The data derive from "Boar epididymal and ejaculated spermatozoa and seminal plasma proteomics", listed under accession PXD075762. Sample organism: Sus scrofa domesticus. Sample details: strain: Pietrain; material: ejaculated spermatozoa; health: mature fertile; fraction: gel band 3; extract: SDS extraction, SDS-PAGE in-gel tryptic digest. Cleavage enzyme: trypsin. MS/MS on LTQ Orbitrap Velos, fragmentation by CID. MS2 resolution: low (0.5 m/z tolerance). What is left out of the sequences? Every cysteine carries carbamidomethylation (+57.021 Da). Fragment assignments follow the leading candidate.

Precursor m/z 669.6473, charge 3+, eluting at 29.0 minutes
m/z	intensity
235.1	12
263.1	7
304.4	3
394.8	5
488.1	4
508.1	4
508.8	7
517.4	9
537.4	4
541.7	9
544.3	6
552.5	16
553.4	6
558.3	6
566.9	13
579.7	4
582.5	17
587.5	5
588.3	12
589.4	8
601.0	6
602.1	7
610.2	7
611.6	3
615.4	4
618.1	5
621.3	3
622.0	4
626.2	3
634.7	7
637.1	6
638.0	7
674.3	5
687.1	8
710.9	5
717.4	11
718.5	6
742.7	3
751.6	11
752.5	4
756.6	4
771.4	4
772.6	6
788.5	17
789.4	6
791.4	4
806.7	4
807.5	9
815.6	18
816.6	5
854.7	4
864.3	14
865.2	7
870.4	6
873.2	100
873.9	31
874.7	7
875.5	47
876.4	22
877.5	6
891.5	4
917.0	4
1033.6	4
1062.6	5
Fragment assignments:
y14(2+)	873.2
y7	875.5
y7 13C	876.4
y13(2+)	815.6
y14(3+)	582.5
y6	788.5
b9(2+)	566.9
a2	235.1
y4	588.3
y5	717.4
y12(2+)	751.6
b8(2+)	517.4
b2	263.1
y5 13C	718.5
y6 13C	789.4
b8	1033.6
b15(2+)	917.0
b6	791.4
y6-NH3	771.4
Proposed sequence: YVDQERQNVSAEFHER (confidence 0.99)
Modified residues: none
Bonds covered: 10 of 15
Precursor neutral mass: 2005.920 Da
Order not shown by the fragments: Y1-V2, E5-R6, Q7-N8, F13-E15